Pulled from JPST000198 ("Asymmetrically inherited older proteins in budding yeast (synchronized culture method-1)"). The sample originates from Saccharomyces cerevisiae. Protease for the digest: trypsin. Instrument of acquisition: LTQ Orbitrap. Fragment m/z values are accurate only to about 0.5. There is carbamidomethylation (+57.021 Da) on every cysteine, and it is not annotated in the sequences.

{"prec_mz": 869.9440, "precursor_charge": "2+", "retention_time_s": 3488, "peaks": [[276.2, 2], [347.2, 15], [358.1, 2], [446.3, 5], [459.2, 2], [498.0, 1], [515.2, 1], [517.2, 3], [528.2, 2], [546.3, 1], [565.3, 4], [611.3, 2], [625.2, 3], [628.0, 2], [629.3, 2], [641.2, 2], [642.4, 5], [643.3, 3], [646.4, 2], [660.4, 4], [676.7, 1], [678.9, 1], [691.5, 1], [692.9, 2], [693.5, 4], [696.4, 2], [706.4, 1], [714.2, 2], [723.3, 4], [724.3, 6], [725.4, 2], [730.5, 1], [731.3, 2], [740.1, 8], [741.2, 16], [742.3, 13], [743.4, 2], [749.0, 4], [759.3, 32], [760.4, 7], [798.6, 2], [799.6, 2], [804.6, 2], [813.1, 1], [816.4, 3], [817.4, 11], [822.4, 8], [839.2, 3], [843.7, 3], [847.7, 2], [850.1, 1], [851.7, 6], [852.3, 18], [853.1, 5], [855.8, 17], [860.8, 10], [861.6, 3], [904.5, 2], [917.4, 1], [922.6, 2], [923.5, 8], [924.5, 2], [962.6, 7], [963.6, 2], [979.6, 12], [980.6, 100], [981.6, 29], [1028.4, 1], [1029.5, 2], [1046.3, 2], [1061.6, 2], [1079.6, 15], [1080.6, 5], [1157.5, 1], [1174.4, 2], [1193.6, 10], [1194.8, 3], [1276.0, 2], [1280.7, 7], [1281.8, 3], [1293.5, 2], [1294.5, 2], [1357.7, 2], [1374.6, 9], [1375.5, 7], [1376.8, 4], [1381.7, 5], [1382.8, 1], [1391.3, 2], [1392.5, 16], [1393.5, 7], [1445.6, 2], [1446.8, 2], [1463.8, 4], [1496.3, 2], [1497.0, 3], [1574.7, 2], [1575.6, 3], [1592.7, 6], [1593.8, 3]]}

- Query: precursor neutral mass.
  Applying (m/z − 1.00728) × 2 yields 1737.873 Da.

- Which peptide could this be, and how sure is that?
  1. IEDTSNVGTEQLVAEK[+6.0201] [0.99]

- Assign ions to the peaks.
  [(565.3, "y5"), (660.4, "b6"), (693.5, "y6"), (740.1, "y14-H2O^2"), (741.2, "b7-H2O"), (749.0, "y14^2"), (759.3, "b7"), (760.4, "b7 M+1"), (816.4, "b8"), (822.4, "y7"), (860.8, "p-H2O^2"), (917.4, "b9"), (923.5, "y8"), (924.5, "y8 M+1"), (962.6, "y9-H2O"), (963.6, "y9-H2O M+1"), (980.6, "y9"), (981.6, "y9 M+1"), (1046.3, "b10"), (1079.6, "y10"), (1080.6, "y10 M+1"), (1174.4, "b11"), (1193.6, "y11"), (1194.8, "y11 M+1"), (1280.7, "y12"), (1281.8, "y12 M+1"), (1381.7, "y13"), (1382.8, "y13 M+1")]

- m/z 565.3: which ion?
  It is y5 at m/z 565.3: the last 5 residues (LVAEK), charge 1+.